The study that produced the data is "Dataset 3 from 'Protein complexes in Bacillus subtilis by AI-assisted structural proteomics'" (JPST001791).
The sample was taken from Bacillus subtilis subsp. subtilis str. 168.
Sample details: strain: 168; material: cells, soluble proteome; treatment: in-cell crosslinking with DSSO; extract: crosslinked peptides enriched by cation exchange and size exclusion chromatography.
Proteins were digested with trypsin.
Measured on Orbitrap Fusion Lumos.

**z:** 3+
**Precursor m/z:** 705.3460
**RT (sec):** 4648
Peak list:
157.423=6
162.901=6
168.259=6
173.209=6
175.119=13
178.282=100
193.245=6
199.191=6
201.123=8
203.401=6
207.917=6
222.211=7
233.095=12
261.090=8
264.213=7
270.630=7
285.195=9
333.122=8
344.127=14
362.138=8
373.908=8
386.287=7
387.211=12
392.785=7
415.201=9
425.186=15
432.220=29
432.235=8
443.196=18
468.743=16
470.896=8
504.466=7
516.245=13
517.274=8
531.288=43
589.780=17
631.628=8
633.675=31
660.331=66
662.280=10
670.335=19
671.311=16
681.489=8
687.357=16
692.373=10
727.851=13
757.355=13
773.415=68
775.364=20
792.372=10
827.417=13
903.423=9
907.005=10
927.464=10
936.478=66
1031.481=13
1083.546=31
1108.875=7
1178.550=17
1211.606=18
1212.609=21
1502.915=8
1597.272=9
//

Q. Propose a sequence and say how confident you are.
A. EMTVSNIQQFYLEVQER (confident)

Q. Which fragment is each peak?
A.
| m/z | ion |
|---|---|
| 175.119 | y1 |
| 432.220 | y3 |
| 531.288 | y4 |
| 660.331 | y5 |
| 773.415 | y6 |
| 387.211 | y6++ |
| 936.478 | y7 |
| 468.743 | y7++ |
| 1083.546 | y8 |
| 1211.606 | y9 |
| 670.335 | y10++ |
| 827.417 | y13++ |
| 927.464 | y15++ |
| 261.090 | b2 |
| 362.138 | b3 |
| 662.280 | b6 |
| 775.364 | b7 |
| 903.423 | b8 |
| 1031.481 | b9 |
| 1178.550 | b10 |
| 344.127 | b3-H2O |
| 443.196 | b4-H2O |
| 757.355 | b7-H2O |
| 233.095 | a2 |
| 201.123 | TV internal |
| 517.274 | IQQF internal |
| 1212.609 | y9 iso1 |